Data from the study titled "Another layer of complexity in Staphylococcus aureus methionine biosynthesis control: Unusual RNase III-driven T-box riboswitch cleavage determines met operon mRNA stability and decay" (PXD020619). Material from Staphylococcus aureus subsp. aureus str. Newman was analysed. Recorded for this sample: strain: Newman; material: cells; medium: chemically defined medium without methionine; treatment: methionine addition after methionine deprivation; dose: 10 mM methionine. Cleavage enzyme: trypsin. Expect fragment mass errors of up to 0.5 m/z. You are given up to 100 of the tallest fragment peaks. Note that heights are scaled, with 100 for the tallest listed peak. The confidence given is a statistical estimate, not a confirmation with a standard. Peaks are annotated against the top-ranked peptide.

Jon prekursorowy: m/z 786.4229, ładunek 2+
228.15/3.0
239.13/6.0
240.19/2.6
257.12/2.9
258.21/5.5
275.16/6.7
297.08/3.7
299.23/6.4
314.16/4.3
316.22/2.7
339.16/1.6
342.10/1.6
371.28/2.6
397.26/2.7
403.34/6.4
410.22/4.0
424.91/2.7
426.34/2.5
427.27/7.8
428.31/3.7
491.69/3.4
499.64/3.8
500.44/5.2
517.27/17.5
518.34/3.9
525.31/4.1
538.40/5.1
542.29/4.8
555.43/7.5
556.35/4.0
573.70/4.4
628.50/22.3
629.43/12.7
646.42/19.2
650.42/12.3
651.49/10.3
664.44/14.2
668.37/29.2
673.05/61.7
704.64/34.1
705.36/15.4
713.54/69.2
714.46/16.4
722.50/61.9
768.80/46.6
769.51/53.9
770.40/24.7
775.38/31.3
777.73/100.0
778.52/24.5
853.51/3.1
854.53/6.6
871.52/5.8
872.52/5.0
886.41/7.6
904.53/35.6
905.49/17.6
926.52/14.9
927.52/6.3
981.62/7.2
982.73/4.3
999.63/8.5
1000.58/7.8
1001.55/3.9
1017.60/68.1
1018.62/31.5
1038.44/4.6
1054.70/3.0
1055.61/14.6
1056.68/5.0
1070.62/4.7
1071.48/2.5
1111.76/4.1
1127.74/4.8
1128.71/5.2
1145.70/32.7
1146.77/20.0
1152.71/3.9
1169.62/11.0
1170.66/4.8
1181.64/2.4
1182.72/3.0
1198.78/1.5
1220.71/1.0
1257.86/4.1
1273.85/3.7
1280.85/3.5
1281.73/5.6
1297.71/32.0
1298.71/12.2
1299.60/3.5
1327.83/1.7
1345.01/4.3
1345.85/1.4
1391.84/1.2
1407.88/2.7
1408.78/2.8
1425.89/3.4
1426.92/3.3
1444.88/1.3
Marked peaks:
* 275.16 = y2+ +QK
* 403.34 = y3+ +K
* 517.27 = y4+ +N
* 646.42 = y5+ +E
* 775.38 = y6+ +E
* 904.53 = y7+ +E
* 1017.60 = y8+ +L
* 1145.70 = y9+ +K
* 1273.85 = y10+ +Q
* 673.05 = y11++ +A
* 228.15 = b2+ +LN
* 299.23 = b3+ +A
* 427.27 = b4+ +Q
* 555.43 = b5+ +K
* 668.37 = b6+ +L
* 926.52 = b8+ +EE
* 1055.61 = b9+ +E
* 1169.62 = b10+ +N
* 1297.71 = b11+ +K
* 1425.89 = b12+ +Q
* 713.54 = b12++
* 257.12 = y2-H2O+
* 258.21 = y2-NH3+
* 886.41 = y7-H2O+
* 999.63 = y8-H2O+
* 1127.74 = y9-H2O+
* 1128.71 = y9-NH3+
* 410.22 = b4-NH3+
* 538.40 = b5-NH3+
* 650.42 = b6-H2O+
* 1408.78 = b12-NH3+
* 628.50 = y10-H2O++ or y5-H2O+
* 777.73 = prec-H2O++
* 518.34 = y4+ 13C
* 905.49 = y7+ 13C
* 927.52 = b8+ 13C
* 1018.62 = y8+ 13C
* 1056.68 = b9+ 13C
* 1146.77 = y9+ 13C
* 1170.66 = b10+ 13C
* 1298.71 = b11+ 13C
* 1426.92 = b12+ 13C
Potential peptides:
* LNAQKLEEENKQK (almost certain, 99%)
Modified residues: none | Explained intensity: 61% | Protein: ATP synthase subunit b (atpF, A6QIV1) | Residues: 66-78 | Taxon: Staphylococcus aureus | Precursor neutral mass: 1570.831 Da